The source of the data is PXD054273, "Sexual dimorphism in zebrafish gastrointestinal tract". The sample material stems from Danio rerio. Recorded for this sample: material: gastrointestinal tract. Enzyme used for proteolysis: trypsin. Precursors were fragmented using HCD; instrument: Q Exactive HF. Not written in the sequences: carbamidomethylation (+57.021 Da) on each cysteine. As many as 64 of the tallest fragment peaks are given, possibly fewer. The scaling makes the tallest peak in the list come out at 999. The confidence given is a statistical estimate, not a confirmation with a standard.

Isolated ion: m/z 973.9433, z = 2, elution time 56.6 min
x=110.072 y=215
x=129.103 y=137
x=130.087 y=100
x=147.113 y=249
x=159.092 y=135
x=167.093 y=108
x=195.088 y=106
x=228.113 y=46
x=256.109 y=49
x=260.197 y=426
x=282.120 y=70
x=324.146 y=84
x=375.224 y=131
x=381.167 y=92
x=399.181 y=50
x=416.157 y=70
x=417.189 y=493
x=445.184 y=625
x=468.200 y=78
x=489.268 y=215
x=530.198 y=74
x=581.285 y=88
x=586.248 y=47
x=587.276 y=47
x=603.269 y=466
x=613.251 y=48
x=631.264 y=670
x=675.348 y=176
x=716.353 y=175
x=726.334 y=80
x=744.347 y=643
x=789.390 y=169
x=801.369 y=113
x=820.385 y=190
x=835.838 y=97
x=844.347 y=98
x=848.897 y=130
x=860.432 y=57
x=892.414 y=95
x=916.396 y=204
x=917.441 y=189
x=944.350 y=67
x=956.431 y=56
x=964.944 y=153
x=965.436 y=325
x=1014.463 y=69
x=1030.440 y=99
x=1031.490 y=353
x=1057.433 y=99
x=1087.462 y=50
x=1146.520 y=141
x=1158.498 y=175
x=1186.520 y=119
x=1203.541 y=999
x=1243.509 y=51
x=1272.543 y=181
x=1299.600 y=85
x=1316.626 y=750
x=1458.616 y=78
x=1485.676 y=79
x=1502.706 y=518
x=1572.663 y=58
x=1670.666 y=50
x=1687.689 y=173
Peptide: YSGHWLGDNGANWNDIK
P(correct): 0.99
Lower-ranked matches: nothing close
Theoretical neutral mass: 1945.8707 Da; Precursor error: +0.7 ppm; Share of listed intensity explained: 95%; Cleavages seen: 16 of 16; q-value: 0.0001; From protein: Sucrase-isomaltase, intestinal (si, A0AC58HWA7); Protein positions: 584-600; Taxon: Danio rerio
Assigned peaks:
  110.072 imm H
  129.103 y1-H2O
  130.087 y1-NH3
  147.113 y1
  159.092 imm W
  167.093 int. GH-CO
  195.088 int. GH
  260.197 y2
  282.120 int. SGH
  324.146 int. HW
  375.224 y3
  381.167 int. GHW
  416.157 int. WND
  417.189 a4
  445.184 b4
  468.200 int. SGHW
  489.268 y4
  530.198 int. NWND
  603.269 a5
  613.251 b5-H2O
  631.264 b5
  675.348 y5
  716.353 a6
  726.334 b6-H2O
  744.347 b6
  789.390 y6
  801.369 b7
  820.385 y14(2+)
  835.838 b15-NH3(2+)
  844.347 b15(2+)
  848.897 y15(2+)
  860.432 y7
  892.414 y16(2+)
  916.396 b8
  917.441 y8
  964.944 precursor-H2O(2+)
  965.436 precursor-NH3(2+)
  1014.463 y9-NH3
  1030.440 b9
  1031.490 y9
  1087.462 b10
  1146.520 y10
  1158.498 b11
  1186.520 y11-NH3
  1203.541 y11
  1272.543 b12
  1299.600 y12-NH3
  1316.626 y12
  1458.616 b13
  1485.676 y13-NH3
  1502.706 y13
  1572.663 b14
  1670.666 b15-NH3
  1687.689 b15